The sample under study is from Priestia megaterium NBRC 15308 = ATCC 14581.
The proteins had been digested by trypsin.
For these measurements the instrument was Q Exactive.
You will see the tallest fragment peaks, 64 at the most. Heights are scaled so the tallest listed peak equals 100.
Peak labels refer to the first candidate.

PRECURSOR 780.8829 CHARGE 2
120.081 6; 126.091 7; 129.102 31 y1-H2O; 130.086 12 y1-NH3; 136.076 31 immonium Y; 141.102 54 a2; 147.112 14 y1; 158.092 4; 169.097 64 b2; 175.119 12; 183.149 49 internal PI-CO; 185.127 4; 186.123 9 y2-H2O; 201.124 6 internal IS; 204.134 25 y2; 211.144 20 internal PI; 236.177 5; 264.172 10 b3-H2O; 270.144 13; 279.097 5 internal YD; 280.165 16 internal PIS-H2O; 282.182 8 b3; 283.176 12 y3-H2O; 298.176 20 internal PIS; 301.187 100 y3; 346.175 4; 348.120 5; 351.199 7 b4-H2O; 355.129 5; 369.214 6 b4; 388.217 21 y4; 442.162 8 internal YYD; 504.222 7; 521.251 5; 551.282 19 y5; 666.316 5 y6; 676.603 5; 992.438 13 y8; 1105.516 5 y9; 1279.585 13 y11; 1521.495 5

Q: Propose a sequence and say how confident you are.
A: {"APISSLYYDYSPGK": "near certain"}